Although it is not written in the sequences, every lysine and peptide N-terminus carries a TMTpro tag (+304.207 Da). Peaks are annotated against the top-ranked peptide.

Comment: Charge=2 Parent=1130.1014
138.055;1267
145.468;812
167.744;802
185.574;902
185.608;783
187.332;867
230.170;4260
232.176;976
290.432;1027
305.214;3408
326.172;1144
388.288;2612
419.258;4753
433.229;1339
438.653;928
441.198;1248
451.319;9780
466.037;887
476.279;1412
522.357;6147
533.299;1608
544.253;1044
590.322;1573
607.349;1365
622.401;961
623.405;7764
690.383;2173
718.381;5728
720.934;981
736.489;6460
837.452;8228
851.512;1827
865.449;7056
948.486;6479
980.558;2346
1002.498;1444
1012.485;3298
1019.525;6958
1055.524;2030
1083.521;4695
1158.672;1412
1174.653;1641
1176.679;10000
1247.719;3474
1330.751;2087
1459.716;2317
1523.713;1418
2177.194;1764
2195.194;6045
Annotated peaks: y1 451.319 | y2 522.357 | y3 623.405 | y4 736.489 | y5 851.512 | y6 980.558 | y8 1176.679 | y9 1247.719 | b1 419.258 | b2 476.279 | b3 533.299 | b4 590.322 | b5 718.381 | b6 865.449 | b7 1012.485 | b8 1083.521 | b12 1523.713 | y8-H2O 1158.672 | y10-CH4SO 1330.751 | b7-CH4SO 948.486 | b8-CH4SO 1019.525 | b12-CH4SO 1459.716 | a5 690.383 | a6 837.452 | a8 1055.524 | int. PVE 326.172 | int. PVED 441.198 | whole tag 305.214
Match: NGGGQFM(ox)APVEDITAK
Match probability: 0.99
Precursor mass error: +0.9 ppm
Protein: Peroxisomal trans-2-enoyl-CoA reductase (Pecr, Q99MZ7)
Position in protein: 107-122
Neutral mass: 2258.188 Da

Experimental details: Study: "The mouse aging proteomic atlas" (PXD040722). The sample analysed here came from Mus musculus. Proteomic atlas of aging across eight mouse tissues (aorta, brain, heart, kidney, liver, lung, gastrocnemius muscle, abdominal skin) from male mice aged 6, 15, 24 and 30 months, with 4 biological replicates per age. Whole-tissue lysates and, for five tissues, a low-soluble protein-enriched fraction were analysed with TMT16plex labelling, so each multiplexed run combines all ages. Sample details: strain: C57BL/6J; genotype: wild type; mixed in run: ages 6, 15, 24 and 30 months. Proteolytic enzyme: trypsin. The mass spectrometer was Orbitrap Fusion Lumos.